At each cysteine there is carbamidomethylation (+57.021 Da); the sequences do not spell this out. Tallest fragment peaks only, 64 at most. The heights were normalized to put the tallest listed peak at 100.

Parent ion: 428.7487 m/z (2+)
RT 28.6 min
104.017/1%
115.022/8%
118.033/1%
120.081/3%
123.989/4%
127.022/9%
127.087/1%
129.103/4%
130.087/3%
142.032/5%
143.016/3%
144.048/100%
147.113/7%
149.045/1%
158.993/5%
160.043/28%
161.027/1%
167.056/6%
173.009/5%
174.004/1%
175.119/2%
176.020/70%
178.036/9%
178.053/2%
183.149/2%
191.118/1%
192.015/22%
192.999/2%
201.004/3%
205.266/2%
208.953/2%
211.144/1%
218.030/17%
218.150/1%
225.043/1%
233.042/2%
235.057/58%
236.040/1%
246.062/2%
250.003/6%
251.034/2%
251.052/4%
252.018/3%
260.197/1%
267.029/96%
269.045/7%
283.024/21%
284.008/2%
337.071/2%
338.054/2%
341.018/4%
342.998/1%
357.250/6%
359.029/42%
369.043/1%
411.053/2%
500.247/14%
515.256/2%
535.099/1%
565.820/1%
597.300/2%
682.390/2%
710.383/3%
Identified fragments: 147.113 (y(1) +K), 260.197 (y(2) +L), 357.250 (y(3) +P), 500.247 (b(4)), 597.300 (b(5) +P), 710.383 (b(6) +L), 129.103 (y(1)-H2O), 130.087 (y(1)-NH3), 682.390 (a(6))
Hits:
* DRLDPLK	65%
Observed mass: 855.483 Da

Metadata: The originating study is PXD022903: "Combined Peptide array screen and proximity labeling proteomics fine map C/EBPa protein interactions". The sample material stems from Homo sapiens. Sample conditions: strain: NB4; material: cells; genotype: BirA* ligase only (control); extract: neutravidin pulldown of biotinylated proteins; method: BioID, label-free DDA, Q Exactive HF-X. The proteins were cleaved with trypsin. MS/MS fragmentation: HCD.